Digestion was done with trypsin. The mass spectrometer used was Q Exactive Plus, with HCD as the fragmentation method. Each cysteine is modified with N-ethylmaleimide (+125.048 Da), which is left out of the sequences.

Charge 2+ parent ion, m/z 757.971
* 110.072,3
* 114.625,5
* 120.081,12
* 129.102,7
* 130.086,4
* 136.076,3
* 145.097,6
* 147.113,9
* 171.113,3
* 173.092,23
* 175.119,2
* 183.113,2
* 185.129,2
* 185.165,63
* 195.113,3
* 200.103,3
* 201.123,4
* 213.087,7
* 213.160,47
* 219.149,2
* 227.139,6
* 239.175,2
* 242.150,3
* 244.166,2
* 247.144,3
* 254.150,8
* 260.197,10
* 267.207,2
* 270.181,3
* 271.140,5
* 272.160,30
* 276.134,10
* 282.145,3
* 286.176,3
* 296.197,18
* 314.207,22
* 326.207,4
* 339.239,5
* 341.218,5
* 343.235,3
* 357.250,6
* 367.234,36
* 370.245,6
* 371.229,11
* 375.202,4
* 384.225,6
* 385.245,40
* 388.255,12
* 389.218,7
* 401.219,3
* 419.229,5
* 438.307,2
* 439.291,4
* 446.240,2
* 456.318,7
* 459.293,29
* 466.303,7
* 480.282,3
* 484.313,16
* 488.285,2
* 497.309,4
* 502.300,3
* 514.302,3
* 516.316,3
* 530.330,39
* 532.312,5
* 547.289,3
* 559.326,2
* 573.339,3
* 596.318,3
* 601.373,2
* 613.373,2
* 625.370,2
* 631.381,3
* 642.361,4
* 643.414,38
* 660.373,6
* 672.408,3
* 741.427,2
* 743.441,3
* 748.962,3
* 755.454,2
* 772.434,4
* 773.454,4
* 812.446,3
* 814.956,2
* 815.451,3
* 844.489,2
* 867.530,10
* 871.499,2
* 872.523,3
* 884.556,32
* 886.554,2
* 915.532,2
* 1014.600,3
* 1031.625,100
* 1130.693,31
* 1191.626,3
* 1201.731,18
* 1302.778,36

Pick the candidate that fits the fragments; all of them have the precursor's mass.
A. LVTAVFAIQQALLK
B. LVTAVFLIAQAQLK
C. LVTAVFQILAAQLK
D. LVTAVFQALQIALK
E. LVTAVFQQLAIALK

LVTAVFQILAAQLK, listed as C.

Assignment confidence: 99%
Matched peaks:
120.081	immonium F
129.102	y1-H2O
130.086	y1-NH3
145.097	internal-TA-CO
147.113	y1
171.113	internal-AV
173.092	internal-TA
183.113	internal-VT-H2O
185.129	internal-LA
185.165	a2
200.103	internal-AQ
201.123	internal-VT
213.160	b2
219.149	internal-VF-CO
242.150	internal-QI
247.144	internal-VF
254.150	internal-VTA-H2O
260.197	y2
271.140	internal-AAQ
272.160	internal-VTA
276.134	internal-FQ
296.197	b3-H2O
314.207	b3
357.250	a4
367.234	b4-H2O
370.245	y3-H2O
371.229	y3-NH3
375.202	internal-VFQ
384.225	internal-LAAQ
385.245	b4
388.255	y3
389.218	internal-FQI
419.229	internal-TAVF
446.240	internal-AVFQ
456.318	a5
459.293	y4
466.303	b5-H2O
484.313	b5
488.285	internal-VFQI
502.300	internal-FQIL
516.316	y9^2
530.330	y5
601.373	y11^2
613.373	b6-H2O
631.381	b6
643.414	y6
741.427	b7-H2O
748.962	precursor-H2O^2
867.530	y8-NH3
872.523	b8
884.556	y8
1014.600	y9-NH3
1031.625	y9
1130.693	y10
1201.731	y11
1302.778	y12